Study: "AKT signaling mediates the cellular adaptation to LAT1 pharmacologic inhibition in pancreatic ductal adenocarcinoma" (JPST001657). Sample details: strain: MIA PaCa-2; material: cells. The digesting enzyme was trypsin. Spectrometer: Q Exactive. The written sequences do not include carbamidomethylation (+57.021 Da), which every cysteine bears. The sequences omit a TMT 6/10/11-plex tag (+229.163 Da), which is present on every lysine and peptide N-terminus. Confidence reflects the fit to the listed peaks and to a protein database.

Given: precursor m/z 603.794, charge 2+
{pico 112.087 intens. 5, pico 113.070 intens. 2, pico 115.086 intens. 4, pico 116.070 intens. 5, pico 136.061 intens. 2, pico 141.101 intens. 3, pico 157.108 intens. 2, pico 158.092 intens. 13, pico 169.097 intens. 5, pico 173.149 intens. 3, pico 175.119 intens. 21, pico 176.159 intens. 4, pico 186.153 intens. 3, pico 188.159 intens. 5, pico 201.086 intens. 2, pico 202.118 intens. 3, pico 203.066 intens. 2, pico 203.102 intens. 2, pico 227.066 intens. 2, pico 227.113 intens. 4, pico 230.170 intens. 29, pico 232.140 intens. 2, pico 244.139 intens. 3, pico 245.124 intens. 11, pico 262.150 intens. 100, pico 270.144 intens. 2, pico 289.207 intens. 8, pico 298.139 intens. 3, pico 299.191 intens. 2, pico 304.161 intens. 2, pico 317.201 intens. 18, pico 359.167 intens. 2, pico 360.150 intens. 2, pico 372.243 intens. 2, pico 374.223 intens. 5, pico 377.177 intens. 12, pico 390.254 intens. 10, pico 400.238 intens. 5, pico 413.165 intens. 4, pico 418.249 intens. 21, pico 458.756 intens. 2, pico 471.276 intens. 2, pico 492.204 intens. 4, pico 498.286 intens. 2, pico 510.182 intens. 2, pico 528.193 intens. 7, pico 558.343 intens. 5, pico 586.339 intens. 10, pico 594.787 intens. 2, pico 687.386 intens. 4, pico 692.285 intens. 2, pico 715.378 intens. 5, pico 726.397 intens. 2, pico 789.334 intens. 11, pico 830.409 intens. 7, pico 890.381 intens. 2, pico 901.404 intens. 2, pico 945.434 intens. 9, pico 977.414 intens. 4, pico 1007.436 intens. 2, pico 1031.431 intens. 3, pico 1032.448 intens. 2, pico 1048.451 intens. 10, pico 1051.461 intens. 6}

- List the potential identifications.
  STPAEDDSR [very high, 99%]

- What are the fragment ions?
  112.09,immonium R-NH3
141.10,internal-PA-CO
157.11,y1-H2O
158.09,y1-NH3
169.10,internal-PA
175.12,y1
201.09,internal-AE
203.07,internal-DS
230.17,tag ion
244.14,y2-H2O
245.12,y2-NH3
262.15,y2
270.14,internal-TPA
289.21,a1
298.14,internal-PAE
317.20,b1
359.17,y3-H2O
360.15,y3-NH3
377.18,y3
390.25,a2
400.24,b2-H2O
413.17,internal-PAED
418.25,b2
492.20,y4
528.19,internal-PAEDD
558.34,a4
586.34,b4
594.79,parent-H2O^2
687.39,a5
692.29,y6
715.38,b5
789.33,y7
830.41,b6
890.38,y8
945.43,b7